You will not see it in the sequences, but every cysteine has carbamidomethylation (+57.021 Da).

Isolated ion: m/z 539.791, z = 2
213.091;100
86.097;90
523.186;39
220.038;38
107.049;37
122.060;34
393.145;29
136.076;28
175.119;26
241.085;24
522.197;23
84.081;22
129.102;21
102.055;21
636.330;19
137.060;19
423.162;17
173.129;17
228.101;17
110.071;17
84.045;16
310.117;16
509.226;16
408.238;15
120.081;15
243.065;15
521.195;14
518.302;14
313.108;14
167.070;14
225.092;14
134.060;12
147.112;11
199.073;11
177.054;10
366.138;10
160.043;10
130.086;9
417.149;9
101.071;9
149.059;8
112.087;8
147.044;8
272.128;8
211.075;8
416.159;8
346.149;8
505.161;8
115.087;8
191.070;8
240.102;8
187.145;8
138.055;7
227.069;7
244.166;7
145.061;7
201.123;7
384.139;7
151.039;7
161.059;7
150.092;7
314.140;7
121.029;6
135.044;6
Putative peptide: ESLISVTSSR
Conf.: 0.60
Identified fragments: 86.097 = Imm-L/I, 175.119 = y1, 102.055 = a1, 636.330 = y6, 84.045 = Imm-E-18, 199.073 = b2-18, 112.087 = Imm-R-17

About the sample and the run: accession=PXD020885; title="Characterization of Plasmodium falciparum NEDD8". This sample is of Saccharomyces cerevisiae origin. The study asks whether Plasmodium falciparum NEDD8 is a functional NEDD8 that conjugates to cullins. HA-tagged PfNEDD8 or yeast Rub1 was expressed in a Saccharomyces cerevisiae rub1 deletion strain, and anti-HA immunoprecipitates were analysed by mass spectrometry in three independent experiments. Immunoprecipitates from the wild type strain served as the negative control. Digested with trypsin. How were the spectra acquired? On Q Exactive HF, using HCD.